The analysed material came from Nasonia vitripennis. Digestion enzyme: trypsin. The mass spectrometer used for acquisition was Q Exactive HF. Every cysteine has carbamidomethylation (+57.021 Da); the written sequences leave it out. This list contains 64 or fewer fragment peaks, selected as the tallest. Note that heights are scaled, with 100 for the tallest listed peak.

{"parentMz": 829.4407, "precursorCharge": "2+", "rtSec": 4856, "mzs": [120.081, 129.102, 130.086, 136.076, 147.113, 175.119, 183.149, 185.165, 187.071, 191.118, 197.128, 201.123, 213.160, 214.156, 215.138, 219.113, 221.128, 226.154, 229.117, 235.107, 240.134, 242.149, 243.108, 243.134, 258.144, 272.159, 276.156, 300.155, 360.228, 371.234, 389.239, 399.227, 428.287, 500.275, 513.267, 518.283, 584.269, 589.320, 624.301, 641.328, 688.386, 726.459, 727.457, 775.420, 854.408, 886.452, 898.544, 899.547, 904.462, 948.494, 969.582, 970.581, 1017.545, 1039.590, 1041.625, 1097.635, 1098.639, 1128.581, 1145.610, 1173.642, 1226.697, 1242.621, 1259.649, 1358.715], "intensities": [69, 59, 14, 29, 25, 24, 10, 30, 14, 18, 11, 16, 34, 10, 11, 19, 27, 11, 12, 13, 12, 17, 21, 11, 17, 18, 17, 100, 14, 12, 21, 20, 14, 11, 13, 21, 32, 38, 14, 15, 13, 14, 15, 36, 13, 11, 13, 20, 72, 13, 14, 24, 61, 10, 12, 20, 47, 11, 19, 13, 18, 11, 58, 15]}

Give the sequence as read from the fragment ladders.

At charge 2+, a precursor m/z of 829.4407 gives a neutral mass of 1656.867 Da.

We read the y series from the C-terminus, starting from water plus a proton (19.018):
y1 147.113: +128.095 = K
y2 276.156: +129.043 = E
y3 389.239: +113.083 = L/I
y4 518.283: +129.044 = E
y5 589.320: +71.037 = A
y6 688.386: +99.066 = V
y7 775.420: +87.034 = S
y8 904.462: +129.042 = E
y9 1017.545: +113.083 = L/I
y10 1145.610: +128.065 = Q
y11 1259.649: +114.039 = N
y12 1358.715: +99.066 = V
Intact peptide (MH+) less the final y ion: 299.16 = a mass that would fit L/I + W

b series | from N-terminus | start H+ (1.007):
b ion 187.071: +186.064 = a mass that would fit W, or A + D, or E + G
b ion 300.155: +113.084 = L/I
b ion 399.227: +99.072 = V
b ion 513.267: +114.040 = N
b ion 641.328: +128.061 = Q

Putting the steps together: <186.064>LVNQLESVAELEK. This is not a full sequence. Any L could be I.

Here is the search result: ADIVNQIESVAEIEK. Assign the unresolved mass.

186.064 = AD (calculated 186.064)
Its calculated mass is 1656.857 Da, and the precursor gives 1656.867.

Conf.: high, 90%
Annotated peaks: 129.10 [y1-H2O], 130.09 [y1-NH3], 147.11 [y1], 185.17 [int. IV-CO], 187.07 [b2], 201.12 [int. DI-CO], 213.16 [int. IV], 214.16 [int. QI-CO], 215.14 [int. IE-CO], 229.12 [int. DI], 242.15 [int. QI], 243.11 [int. NQ], 243.13 [int. IE], 258.14 [y2-H2O], 272.16 [a3], 276.16 [y2], 300.16 [b3], 371.23 [y3-H2O], 389.24 [y3], 399.23 [b4], 500.28 [y4-H2O], 513.27 [b5], 518.28 [y4], 589.32 [y5], 624.30 [b6-NH3], 641.33 [b6], 688.39 [y6], 775.42 [y7], 886.45 [y8-H2O], 904.46 [y8], 1017.55 [y9], 1128.58 [y10-NH3], 1145.61 [y10], 1242.62 [y11-NH3], 1259.65 [y11], 1358.72 [y12]